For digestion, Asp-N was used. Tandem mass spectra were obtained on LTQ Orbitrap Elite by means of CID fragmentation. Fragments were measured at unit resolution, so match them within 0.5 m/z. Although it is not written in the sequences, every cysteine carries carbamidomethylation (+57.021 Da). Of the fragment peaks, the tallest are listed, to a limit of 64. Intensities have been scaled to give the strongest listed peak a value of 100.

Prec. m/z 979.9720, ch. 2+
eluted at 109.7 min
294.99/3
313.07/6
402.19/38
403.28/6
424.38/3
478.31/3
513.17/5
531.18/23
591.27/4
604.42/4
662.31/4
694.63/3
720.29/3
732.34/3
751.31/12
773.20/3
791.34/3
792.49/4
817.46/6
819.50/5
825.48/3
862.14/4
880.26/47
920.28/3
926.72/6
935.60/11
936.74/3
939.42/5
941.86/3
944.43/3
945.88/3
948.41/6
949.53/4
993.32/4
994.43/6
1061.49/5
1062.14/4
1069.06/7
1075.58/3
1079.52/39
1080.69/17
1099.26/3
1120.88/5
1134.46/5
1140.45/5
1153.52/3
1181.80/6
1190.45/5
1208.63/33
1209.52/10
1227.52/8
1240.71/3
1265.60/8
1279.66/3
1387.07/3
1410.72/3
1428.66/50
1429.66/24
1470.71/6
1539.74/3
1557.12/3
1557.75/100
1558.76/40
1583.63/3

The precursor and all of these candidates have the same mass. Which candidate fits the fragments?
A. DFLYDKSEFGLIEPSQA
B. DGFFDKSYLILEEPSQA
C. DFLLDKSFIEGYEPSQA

Option: C; peptide: DFLLDKSFIEGYEPSQA. Matches (b and y ions) = 7 for A, 6 for B and 20 for C.

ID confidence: 99%
Annotation: 402.19: y4, 531.18: y5, 751.31: y7, 880.26: y8, 993.32: y9, 1140.45: y10, 1227.52: y11, 1470.71: y13, 1583.63: y14, 792.49: y14²⁺, 732.34: b6, 819.50: b7, 1079.52: b9, 1208.63: b10, 1265.60: b11, 1428.66: b12, 1557.75: b13, 935.60: b16²⁺, 513.17: y5-H2O, 948.41: b8-H2O, 1061.49: b9-H2O, 1410.72: b12-H2O, 1539.74: b13-H2O, 791.34: a7, 403.28: y4 13C, 1080.69: b9 13C, 1429.66: b12 13C, 1558.76: b13 13C